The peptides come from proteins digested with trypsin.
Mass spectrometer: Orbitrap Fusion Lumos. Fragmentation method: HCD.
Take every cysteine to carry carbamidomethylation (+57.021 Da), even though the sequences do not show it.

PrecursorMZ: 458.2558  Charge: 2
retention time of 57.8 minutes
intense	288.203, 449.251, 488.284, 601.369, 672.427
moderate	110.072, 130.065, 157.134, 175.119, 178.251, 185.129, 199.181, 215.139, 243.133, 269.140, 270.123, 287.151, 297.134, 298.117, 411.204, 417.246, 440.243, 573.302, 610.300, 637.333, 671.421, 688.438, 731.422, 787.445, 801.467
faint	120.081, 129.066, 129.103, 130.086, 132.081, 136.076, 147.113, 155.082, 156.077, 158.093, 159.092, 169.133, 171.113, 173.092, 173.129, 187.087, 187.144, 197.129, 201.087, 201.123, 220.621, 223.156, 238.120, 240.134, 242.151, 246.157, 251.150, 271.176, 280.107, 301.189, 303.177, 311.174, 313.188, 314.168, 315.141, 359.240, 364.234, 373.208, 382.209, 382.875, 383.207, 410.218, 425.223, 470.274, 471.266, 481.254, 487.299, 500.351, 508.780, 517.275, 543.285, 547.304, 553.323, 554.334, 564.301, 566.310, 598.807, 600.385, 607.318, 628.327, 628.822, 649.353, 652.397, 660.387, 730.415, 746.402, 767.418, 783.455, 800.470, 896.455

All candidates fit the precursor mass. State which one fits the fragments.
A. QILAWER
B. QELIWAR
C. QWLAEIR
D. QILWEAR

It is C, QWLAEIR. Ion matches (b and y): 3 for A, 3 for B, 8 for C and 4 for D.

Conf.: almost certain, 99%
Interpreted peaks:
157.134	int(LA-CO)
158.093	y1-NH3
159.092	immonium W
173.092	int(AE-CO)
175.119	y1
185.129	int(LA)
201.087	int(AE)
215.139	int(EI-CO)
243.133	int(EI)
271.176	y2-NH3
287.151	a2
288.203	y2
297.134	b2-H2O
298.117	b2-NH3
301.189	y5++
315.141	b2
410.218	b3-H2O
411.204	b3-NH3
417.246	y3
449.251	precursor-H2O++
470.274	y4-H2O
481.254	b4-H2O
488.284	y4
601.369	y5
610.300	b5-H2O
787.445	y6
Looks chimeric with: LLHLEDVLHQR/3 at m/z 458.26, with y2 303.177, b3 364.234, y4 553.323, y6 767.418, y7 896.455